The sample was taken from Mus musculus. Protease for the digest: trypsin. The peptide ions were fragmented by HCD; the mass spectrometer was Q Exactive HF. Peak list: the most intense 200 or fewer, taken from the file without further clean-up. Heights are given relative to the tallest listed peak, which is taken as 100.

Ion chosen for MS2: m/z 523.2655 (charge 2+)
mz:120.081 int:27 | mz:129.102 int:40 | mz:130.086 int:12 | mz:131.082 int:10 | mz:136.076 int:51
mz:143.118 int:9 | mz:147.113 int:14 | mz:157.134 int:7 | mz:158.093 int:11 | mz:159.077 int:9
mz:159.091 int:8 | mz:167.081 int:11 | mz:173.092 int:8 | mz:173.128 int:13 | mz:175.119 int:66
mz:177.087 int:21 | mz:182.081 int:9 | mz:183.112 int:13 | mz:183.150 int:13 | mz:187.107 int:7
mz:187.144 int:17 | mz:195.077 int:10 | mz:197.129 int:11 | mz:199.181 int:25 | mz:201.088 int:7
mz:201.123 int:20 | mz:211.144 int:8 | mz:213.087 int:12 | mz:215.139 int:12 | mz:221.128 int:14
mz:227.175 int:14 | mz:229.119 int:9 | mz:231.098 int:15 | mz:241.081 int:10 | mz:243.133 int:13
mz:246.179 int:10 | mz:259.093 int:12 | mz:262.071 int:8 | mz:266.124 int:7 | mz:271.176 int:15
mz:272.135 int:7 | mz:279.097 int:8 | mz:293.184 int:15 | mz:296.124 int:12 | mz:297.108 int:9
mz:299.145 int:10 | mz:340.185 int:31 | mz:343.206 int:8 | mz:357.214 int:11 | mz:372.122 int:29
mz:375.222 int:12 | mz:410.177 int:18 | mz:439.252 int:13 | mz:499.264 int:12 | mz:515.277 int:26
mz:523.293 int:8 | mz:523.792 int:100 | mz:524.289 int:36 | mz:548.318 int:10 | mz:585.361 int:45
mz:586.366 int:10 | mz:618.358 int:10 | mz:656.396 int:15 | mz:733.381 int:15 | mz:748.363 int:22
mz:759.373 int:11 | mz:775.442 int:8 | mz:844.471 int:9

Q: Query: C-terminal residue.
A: Lysine, symbol K.

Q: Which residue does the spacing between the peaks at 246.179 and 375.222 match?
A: The match is glutamate (E): gap 129.043, residue mass 129.043.

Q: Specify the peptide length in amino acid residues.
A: Number of residues: 9.

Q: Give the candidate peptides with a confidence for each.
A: {"EEMAPIEVK": "very strong"}

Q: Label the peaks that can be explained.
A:
147.113 → y1
246.179 → y2
375.222 → y3
585.361 → y5
293.184 → y5^2
656.396 → y6
259.093 → b2
129.102 → y1-18
130.086 → y1-17
357.214 → y3-18
241.081 → b2-18
372.122 → b3-18
231.098 → a2
340.185 → internal-PIE
439.252 → internal-PIEV
586.366 → y5 13C